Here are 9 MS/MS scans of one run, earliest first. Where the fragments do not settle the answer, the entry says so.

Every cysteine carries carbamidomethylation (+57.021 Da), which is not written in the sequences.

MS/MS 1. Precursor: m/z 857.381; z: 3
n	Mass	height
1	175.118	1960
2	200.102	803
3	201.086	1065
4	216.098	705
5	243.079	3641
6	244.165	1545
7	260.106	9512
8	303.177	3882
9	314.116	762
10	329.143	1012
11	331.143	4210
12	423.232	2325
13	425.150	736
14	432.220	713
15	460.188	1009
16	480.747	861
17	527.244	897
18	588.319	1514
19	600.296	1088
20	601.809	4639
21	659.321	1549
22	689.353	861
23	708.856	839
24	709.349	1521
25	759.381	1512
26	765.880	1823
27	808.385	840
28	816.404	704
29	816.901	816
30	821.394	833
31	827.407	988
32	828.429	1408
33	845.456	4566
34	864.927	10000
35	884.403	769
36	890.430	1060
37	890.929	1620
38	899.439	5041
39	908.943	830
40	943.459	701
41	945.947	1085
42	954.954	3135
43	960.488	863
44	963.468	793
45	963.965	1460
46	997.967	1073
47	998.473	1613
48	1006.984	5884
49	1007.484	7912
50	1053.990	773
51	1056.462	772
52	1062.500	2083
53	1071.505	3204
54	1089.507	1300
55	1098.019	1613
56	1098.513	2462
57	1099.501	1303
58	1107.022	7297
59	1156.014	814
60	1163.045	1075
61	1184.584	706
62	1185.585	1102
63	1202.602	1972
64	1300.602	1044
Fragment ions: 175.118 (y1 +R); 303.177 (y2 +Q); 432.220 (y3 +E); 588.319 (y4 +R); 845.456 (y6 +KE); 423.232 (y6^2); 960.488 (y7 +D); 480.747 (y7^2); 1202.602 (y9 +LE); 601.809 (y9^2); 659.321 (y10^2 +D); 708.856 (y11^2 +V); 765.880 (y12^2 +N); 816.404 (y13^2 +T); 864.927 (y14^2 +P); 1156.014 (y19^2); 260.106 (b2 +MQ); 331.143 (b3 +A); 460.188 (b4 +E); 828.429 (y6-NH3); 943.459 (y7-NH3); 1071.505 (y8-H2O); 1184.584 (y9-H2O); 1185.585 (y9-NH3); 1300.602 (y10-NH3); 899.439 (y15-H3PO4^2); 963.468 (y16-H3PO4^2); 1006.984 (y17-H3PO4^2); 1107.022 (y19-H3PO4^2); 243.079 (b2-NH3); 314.116 (b3-NH3); 200.102 (internal-QA); 201.086 (internal-AE); 216.098 (internal-SQ); 329.143 (internal-QAE); 527.244 (internal-PTNVD); 816.901 (y13^2 M+1); 963.965 (y16-H3PO4^2 M+1); 1007.484 (y17-H3PO4^2 M+1)
Top candidate: MQAESQS[Phospho]PTNVDLEDKEREQR (confident)
Intensity explained: 75% | Cleavages seen: 15 of 20

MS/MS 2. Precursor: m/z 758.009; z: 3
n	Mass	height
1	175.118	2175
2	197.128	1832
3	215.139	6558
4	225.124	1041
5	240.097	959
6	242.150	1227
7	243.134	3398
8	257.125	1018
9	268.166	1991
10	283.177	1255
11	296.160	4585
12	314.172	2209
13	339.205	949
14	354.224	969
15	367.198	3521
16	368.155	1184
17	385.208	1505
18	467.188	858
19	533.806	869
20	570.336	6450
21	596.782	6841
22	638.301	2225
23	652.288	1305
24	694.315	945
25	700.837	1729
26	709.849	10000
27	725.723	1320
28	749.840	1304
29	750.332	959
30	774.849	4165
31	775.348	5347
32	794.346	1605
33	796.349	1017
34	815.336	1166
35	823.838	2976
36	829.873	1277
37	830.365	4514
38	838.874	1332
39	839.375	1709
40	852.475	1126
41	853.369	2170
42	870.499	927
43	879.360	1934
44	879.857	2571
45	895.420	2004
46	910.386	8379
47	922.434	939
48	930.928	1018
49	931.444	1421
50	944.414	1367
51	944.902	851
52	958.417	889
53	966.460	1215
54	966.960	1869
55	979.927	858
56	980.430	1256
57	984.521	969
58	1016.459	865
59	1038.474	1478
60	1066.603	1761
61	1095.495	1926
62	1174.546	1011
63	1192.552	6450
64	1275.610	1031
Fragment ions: 175.118 (y1 +R); 652.288 (y6); 796.349 (y8 +GS); 853.369 (y9 +G); 910.386 (y10 +G); 1038.474 (y11 +K); 1095.495 (y12 +G); 1192.552 (y13 +P); 596.782 (y13^2); 823.838 (y17^2); 944.414 (y19^2 +LQ); 979.927 (y20^2 +A); 243.134 (b2 +EL); 314.172 (b3 +A); 385.208 (b4 +A); 1174.546 (y13-H2O); 1275.610 (y14-H3PO4); 638.301 (y14-H3PO4^2); 774.849 (y17-H3PO4^2); 815.336 (y17-NH3^2); 838.874 (y18-H3PO4^2); 879.360 (y18-NH3^2); 895.420 (y19-H3PO4^2); 930.928 (y20-H3PO4^2); 966.460 (y21-H3PO4^2); 225.124 (b2-H2O); 296.160 (b3-H2O); 367.198 (b4-H2O); 215.139 (a2); 242.150 (internal-LQ); 283.177 (internal-PGK); 775.348 (y17-H3PO4^2 M+1); 839.375 (y18-H3PO4^2 M+1); 879.857 (y18-NH3^2 M+1); 966.960 (y21-H3PO4^2 M+1); 980.430 (y20^2 M+1)
Top candidate: ELAALQGSET[Phospho]PGKGGGSSSSSER (probable)
Intensity explained: 65% | Cleavages seen: 12 of 22

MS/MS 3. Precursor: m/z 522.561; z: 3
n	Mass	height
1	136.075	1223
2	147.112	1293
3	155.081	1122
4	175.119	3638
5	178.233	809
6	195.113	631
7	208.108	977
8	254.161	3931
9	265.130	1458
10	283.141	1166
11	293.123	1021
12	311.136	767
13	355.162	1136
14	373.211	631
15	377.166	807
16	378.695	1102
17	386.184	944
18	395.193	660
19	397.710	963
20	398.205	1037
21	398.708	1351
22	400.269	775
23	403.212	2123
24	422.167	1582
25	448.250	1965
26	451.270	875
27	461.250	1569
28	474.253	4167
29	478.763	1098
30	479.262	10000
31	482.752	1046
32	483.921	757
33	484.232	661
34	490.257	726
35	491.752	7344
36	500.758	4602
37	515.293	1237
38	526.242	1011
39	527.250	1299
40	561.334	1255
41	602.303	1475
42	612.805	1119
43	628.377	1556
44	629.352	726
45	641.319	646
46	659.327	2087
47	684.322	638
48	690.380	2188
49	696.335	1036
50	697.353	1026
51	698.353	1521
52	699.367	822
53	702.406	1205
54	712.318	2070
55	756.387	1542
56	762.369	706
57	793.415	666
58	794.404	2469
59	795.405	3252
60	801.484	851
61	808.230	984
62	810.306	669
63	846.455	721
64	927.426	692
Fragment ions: 175.119 (y1 +R); 403.212 (y3 +PM); 474.253 (y4 +A); 602.303 (y5 +Q); 659.327 (y6 +G); 756.387 (y7 +P); 378.695 (y7^2); 810.306 (b6); 386.184 (y3-NH3); 612.805 (y11-H3PO4^2); 712.318 (b6-H3PO4); 283.141 (internal-QPG)
Top candidate: GWS[Phospho]RDQPGQAPMR (confident)
Intensity explained: 22% | Cleavages seen: 6 of 12 | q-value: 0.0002

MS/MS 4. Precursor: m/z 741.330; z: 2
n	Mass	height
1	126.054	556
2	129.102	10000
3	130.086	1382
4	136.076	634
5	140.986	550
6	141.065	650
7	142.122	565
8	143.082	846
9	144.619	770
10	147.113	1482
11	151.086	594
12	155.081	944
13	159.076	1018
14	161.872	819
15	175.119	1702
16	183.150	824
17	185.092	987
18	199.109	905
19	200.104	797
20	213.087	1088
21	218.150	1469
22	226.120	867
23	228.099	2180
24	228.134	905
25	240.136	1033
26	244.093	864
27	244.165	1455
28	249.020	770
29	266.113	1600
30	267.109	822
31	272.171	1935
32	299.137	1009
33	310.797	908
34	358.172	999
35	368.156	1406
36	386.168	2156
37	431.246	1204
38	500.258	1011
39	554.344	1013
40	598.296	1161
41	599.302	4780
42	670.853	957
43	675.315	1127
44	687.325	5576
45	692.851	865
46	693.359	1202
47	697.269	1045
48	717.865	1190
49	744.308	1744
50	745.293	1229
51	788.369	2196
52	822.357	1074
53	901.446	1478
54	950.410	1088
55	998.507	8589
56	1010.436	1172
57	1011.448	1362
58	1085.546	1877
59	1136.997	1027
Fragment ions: 175.119 (y1 +R); 272.171 (y2 +P); 687.325 (y6); 788.369 (y7 +T); 901.446 (y8 +L); 998.507 (y9 +P); 1085.546 (y10 +S); 159.076 (b2 +SA); 141.065 (b2-H2O); 228.099 (b3-H3PO4); 299.137 (b4-H3PO4); 386.168 (b5-H3PO4)
Top candidate: SAS[Phospho]ASPLTPCSAPR (likely) or S[Phospho]ASASPLTPCSAPR (unlikely) or SASAS[Phospho]PLTPCSAPR (unlikely)

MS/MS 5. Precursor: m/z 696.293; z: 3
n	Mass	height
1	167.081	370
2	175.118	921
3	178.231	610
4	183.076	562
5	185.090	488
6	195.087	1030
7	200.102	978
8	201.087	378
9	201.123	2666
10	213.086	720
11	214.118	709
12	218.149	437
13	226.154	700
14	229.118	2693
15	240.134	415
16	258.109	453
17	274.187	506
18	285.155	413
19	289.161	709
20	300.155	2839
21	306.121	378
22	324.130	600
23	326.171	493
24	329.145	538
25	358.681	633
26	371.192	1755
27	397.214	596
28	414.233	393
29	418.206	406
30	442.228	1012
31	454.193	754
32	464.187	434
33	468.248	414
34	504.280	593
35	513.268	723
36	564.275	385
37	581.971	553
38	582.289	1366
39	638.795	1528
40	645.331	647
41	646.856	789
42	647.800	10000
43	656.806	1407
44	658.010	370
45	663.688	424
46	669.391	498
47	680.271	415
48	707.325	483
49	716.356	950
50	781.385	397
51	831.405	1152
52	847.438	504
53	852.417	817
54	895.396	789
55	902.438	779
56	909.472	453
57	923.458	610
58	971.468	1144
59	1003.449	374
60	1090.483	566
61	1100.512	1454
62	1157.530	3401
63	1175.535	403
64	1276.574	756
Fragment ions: 175.118 (y1 +R); 274.187 (y2 +V); 504.280 (y4 +TE); 716.356 (y6 +PD); 358.681 (y6^2); 200.102 (b2 +AQ); 1003.449 (y9-H3PO4); 1090.483 (y10-H3PO4); 1276.574 (y12-H3PO4); 638.795 (y12-H3PO4^2); 707.325 (y13-H3PO4^2); 895.396 (y17-H3PO4^2); 183.076 (b2-NH3)
Top candidate: AQSSAMHSVSSMS[Phospho]PDTEVR (likely) or AQSSAMHSVSS[Phospho]MSPDTEVR (unlikely) or AQSSAMHSVS[Phospho]SMSPDTEVR (unlikely)

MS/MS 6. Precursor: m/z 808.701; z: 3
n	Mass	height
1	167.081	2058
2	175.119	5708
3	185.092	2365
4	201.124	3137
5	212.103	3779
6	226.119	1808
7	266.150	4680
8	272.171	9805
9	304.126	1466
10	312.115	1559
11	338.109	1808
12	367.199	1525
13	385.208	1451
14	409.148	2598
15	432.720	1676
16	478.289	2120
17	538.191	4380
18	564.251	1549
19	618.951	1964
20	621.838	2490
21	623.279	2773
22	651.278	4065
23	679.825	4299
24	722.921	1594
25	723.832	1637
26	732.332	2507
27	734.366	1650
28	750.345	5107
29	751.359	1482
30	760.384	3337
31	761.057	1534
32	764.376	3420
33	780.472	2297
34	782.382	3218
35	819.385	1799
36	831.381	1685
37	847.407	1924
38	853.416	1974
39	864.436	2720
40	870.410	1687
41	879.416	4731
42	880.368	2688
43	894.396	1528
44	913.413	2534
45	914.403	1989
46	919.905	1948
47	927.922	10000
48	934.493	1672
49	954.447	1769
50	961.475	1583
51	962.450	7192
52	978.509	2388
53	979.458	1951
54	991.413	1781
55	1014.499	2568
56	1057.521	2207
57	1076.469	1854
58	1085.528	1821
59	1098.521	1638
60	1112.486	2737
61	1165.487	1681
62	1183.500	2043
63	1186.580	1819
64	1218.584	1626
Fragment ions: 175.119 (y1 +R); 478.289 (y3 +FR); 864.436 (y7); 432.720 (y7^2); 979.458 (y8 +D); 623.279 (y10^2 +HE); 679.825 (y11^2 +L); 879.416 (y15^2); 1112.486 (y19^2); 201.124 (b2 +LS); 847.407 (y7-NH3); 870.410 (y15-H2O^2); 385.208 (b4-H2O)
Top candidate: LSTTPS[Phospho]PTNSLHEDGVDDFRR (probable)
Intensity explained: 21% | Cleavages seen: 8 of 20

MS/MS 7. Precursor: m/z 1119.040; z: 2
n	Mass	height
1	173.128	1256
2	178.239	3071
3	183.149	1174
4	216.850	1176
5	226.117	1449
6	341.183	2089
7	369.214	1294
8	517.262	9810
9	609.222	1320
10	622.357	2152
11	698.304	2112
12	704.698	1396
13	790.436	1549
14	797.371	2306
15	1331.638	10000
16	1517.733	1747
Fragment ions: 517.262 (y5); 1331.638 (y14); 1517.733 (y16 +SV); 341.183 (b4-H3PO4); 622.357 (b7-H3PO4); 173.128 (a2); 369.214 (internal-PIAS)
Top candidate: TVGT[Phospho]PIASVPGSTNTGTVPGSEK (possible) or T[Phospho]VGTPIASVPGSTNTGTVPGSEK (unlikely)

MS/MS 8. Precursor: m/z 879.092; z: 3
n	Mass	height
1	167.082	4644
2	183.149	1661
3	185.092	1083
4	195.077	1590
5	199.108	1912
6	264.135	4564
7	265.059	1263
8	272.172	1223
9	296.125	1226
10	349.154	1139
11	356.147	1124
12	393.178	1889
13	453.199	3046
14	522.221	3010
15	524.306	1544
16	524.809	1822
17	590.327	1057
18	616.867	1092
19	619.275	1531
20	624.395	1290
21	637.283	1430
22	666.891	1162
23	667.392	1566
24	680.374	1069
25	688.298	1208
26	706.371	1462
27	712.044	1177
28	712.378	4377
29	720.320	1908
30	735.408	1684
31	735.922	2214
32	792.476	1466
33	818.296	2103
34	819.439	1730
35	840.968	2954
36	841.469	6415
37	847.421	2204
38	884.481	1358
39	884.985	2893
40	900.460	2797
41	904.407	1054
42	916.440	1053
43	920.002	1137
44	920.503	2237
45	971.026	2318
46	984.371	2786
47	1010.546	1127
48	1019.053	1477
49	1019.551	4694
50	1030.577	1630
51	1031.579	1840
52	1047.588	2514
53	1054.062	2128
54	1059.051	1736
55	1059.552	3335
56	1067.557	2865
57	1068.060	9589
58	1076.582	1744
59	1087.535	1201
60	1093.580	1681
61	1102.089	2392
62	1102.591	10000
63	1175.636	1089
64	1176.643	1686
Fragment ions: 1076.582 (y9); 1175.636 (y10 +V); 1059.552 (y9-NH3)
Top candidate: S[Phospho]GAQTPKSPPEHYVQETPLVFSR (unlikely) or SGAQT[Phospho]PKSPPEHYVQETPLVFSR (unlikely) or SGAQTPKS[Phospho]PPEHYVQETPLVFSR (unlikely) or SGAQTPKSPPEHY[Phospho]VQETPLVFSR (unlikely)

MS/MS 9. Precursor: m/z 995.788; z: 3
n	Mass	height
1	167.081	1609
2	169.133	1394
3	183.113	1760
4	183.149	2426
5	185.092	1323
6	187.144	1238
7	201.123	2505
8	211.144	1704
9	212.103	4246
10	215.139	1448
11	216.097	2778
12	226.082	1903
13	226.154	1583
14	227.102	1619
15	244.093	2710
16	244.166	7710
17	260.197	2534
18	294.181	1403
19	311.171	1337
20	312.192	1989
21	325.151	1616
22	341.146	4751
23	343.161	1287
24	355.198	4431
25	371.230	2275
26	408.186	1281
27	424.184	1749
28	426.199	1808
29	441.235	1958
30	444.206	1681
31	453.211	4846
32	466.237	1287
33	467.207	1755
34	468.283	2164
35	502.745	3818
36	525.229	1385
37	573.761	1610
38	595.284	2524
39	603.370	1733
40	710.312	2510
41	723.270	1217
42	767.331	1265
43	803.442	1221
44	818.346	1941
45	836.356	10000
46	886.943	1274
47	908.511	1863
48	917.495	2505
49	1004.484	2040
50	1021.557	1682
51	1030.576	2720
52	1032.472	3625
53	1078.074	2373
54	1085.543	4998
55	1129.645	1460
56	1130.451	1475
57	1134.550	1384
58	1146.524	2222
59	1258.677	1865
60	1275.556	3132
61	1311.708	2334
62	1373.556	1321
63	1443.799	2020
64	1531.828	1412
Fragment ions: 244.166 (y2 +PK); 1134.550 (y20^2); 343.161 (b3 +EVN); 444.206 (b4 +T); 226.154 (y2-H2O); 355.198 (y3-H2O); 1085.543 (y20-H3PO4^2); 325.151 (b3-H2O); 426.199 (b4-H2O); 201.123 (a2)
Top candidate: EVNTCNPSTITGTLSRLS[Phospho]LDEDEEPK (unlikely) or EVNTCNPSTITGTLS[Phospho]RLSLDEDEEPK (unlikely) or EVNTCNPSTITGT[Phospho]LSRLSLDEDEEPK (unlikely) or EVNTCNPSTIT[Phospho]GTLSRLSLDEDEEPK (unlikely)

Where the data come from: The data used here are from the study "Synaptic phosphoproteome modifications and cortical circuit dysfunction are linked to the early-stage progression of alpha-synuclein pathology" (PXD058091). Material from Mus musculus was analysed. Experimental condition: strain: C57; material: sensorimotor cortex homogenate; treatment: alpha-synuclein preformed fibrils; time: 3 months post-injection; extract: phosphopeptide enrichment (PolyMAC). The sample was digested using trypsin. Tandem mass spectra were obtained on Orbitrap Fusion Lumos by means of HCD fragmentation.